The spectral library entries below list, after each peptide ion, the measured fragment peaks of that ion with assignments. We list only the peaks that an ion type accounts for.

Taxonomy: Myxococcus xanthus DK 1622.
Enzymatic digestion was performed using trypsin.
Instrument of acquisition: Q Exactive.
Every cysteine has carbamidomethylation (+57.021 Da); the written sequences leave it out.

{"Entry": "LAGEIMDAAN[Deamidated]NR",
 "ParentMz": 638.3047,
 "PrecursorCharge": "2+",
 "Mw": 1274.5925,
 "peak_list": {"101.071": [3, "AG-CO internal"],"102.056": [4, "imm(E)"],"104.053": [3, "imm(M)"],"112.087": [2, "imm(R-NH3)"],"129.066": [5, "AG internal"],"157.134": [38, "a2"],"158.092": [2, "y1-NH3"],"159.076": [4, "GE-CO internal"],"175.119": [18, "y1"],"185.129": [34, "b2"],"187.072": [20, "GE internal"],"215.139": [4, "EI-CO internal"],"217.137": [4, "IM-CO internal"],"242.150": [17, "b3"],"243.134": [5, "EI internal"],"245.132": [3, "IM internal"],"258.108": [19, "AGE internal"],"272.135": [6, "y2-NH3"],"289.162": [100, "y2"],"300.155": [14, "GEI internal"],"343.198": [14, "a4"],"353.182": [3, "b4-H2O"],"360.160": [2, "IMD internal"],"371.192": [27, "b4"],"386.179": [2, "y3-H2O"],"387.163": [3, "y3-NH3"],"389.149": [2, "MDAA internal"],"404.189": [12, "y3"],"456.280": [5, "a5"],"475.226": [9, "y4"],"484.279": [3, "b5"],"546.264": [27, "y5"],"661.291": [27, "y6"],"792.330": [43, "y7"],"905.413": [22, "y8"],"1034.462": [3, "y9"],"1091.478": [21, "y10"],"1162.513": [6, "y11"]}}
ID confidence: 0.98